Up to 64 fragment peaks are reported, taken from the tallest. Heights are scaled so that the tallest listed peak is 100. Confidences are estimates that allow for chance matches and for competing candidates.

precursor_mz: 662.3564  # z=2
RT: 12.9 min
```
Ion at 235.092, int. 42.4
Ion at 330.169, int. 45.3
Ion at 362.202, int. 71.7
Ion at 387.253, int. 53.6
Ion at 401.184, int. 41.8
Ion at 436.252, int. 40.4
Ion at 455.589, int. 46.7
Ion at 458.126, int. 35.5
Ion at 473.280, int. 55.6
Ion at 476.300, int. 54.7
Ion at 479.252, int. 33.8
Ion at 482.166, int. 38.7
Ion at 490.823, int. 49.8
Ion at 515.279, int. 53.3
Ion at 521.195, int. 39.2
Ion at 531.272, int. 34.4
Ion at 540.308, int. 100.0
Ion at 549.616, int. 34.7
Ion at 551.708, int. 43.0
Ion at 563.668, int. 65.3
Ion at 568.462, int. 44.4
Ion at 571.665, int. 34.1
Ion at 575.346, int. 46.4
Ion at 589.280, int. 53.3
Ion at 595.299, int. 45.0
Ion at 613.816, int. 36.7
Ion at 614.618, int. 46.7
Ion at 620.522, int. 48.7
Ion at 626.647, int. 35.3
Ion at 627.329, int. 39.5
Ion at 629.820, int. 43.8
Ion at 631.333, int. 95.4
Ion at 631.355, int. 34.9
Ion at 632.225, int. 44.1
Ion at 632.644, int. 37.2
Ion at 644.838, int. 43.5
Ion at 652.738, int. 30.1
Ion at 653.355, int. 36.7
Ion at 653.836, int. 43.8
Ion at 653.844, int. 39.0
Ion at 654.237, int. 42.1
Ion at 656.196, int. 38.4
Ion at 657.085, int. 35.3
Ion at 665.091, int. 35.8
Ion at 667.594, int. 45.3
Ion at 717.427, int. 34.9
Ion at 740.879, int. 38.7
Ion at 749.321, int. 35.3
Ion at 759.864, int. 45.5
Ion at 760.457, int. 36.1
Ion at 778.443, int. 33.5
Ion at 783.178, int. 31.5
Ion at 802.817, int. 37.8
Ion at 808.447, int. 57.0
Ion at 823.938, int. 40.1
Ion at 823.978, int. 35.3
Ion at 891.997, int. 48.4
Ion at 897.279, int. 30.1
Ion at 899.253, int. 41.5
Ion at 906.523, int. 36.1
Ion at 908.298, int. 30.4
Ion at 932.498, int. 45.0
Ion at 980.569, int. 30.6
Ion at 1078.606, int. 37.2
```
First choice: SSATAFQRITNK
Probability correct: 0.90
Competing matches: none found
Molecular formula: C56H94N18O19 | Calculated mass: 1322.6943 Da | Mass error: +3.0 ppm | Intensity explained: 8% | Backbone bonds with an ion: 3 of 11 | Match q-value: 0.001 | Source protein: Microsomal glutathione S-transferase 1 (Mgst1, Q91VS7) | Organism: Mus musculus | Neutral mass: 1322.698 Da | Stretches of unproven order: S1-A3, T4-A5, F6-I9, T10-K12
Assignments: {"362.202": "y3", "653.355": "parent-H2O++", "653.844": "parent-NH3++", "906.523": "y7", "1078.606": "y9"}

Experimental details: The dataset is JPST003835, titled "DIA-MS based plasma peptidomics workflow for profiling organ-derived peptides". Organism: Mus musculus. Endogenous peptide extraction from mouse plasma (6 µL equivalent) and organs (400 µg equivalent); timsTOF HT LC-MS with DDA and DIA acquisition; some liver DDA runs compare precursor charge ranges 1-5 and 2-5. Sample details: material: liver; extract: endogenous peptide extract. No protease digestion was performed before the peptides were measured. Acquired on timsTOF HT.